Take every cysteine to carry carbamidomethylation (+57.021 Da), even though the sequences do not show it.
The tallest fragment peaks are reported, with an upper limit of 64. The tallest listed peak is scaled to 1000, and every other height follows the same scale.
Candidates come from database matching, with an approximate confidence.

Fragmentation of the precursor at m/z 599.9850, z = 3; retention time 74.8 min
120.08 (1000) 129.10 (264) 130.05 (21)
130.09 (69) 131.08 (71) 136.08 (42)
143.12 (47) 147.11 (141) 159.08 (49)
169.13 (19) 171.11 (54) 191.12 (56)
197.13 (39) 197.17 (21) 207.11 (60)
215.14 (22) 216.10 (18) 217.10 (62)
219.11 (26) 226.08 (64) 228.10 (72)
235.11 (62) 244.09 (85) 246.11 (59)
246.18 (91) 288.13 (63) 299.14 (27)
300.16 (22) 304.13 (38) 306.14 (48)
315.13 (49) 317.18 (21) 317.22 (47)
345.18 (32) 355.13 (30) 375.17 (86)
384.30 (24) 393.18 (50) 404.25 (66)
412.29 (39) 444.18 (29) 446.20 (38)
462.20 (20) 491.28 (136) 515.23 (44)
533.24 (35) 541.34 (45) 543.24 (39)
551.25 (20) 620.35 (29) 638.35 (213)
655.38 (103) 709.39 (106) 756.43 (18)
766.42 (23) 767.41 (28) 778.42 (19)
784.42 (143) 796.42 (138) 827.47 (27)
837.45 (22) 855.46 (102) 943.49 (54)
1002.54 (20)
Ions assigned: 120.08 is imm. F; 129.10 is y1-18; 130.09 is y1-17; 131.08 is internal SA-28; 143.12 is internal LG-28; 147.11 is y1; 159.08 is internal SA; 171.11 is internal LG; 191.12 is internal AF-28; 207.11 is internal FS-28; 216.10 is internal EN-28; 217.10 is internal FS-18; 219.11 is internal AF; 226.08 is internal EN-18; 228.10 is internal SSA-18; 235.11 is internal FS; 244.09 is internal EN; 246.11 is internal SSA; 246.18 is y2; 288.13 is internal AFS-18; 300.16 is internal GLE; 306.14 is internal AFS; 315.13 is internal NEA; 317.22 is y3; 345.18 is internal SSAV; 384.30 is a4; 393.18 is internal SAFS; 404.25 is y4; 412.29 is b4; 462.20 is internal NEAF; 491.28 is y5; 541.34 is b5; 620.35 is y6-18; 638.35 is y6; 655.38 is b6; 709.39 is y7; 756.43 is a7; 778.42 is y8-18; 784.42 is b7; 796.42 is y8; 837.45 is b8-18; 855.46 is b8; 943.49 is y9
Matches:
- KLGLENEAFSAFSSAVK - very high, 99%
PTMs: none; Formula: C81H128N20O26; Bonds covered: 13 of 16; Protein's organism: Treponema denticola; Precursor neutral mass: 1796.933 Da

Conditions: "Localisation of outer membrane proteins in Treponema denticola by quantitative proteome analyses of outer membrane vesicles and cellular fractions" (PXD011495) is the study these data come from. Source species: Treponema denticola ATCC 35405. Sample details: strain: ATCC 35405. Enzyme: trypsin. Mass spectrometer: Q Exactive. Fragmentation method: HCD.